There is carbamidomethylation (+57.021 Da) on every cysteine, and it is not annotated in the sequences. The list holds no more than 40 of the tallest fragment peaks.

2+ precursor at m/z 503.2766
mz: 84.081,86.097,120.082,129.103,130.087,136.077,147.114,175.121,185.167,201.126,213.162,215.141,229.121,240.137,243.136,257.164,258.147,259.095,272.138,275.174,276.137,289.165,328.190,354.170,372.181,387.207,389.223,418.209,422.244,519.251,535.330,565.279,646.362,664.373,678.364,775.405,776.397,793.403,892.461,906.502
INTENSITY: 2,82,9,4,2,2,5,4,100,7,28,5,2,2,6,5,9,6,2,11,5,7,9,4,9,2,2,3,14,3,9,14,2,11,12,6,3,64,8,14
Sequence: IVDIFENR
Certainty: 0.99
PTMs: none
Theoretical neutral mass: 1004.5291 Da
Precursor mass error: +9.5 ppm
Explained intensity: 58%
Cleavages seen: 7 of 7
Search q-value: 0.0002
Protein's organism: Saccharomyces cerevisiae
Measured neutral mass: 1004.539 Da
Order not fixed by the main ion series: none
Peaks accounted for:
- 175.121: y1
- 289.165: y2
- 418.209: y3
- 565.279: y4
- 678.364: y5
- 892.461: y7
- 213.162: b2
- 328.190: b3
- 272.138: y2-NH3
- 185.167: a2
- 201.126: internal DI-CO
- 229.121: internal DI
- 86.097: immonium L/I
- 120.082: immonium F

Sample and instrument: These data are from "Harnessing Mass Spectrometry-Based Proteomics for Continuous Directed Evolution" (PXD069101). Organism(s): Saccharomyces cerevisiae. Recorded for this sample: method: nano C18 LC, Orbitrap Fusion DDA, label-free. The sample was digested using trypsin. Fragmentation method: HCD.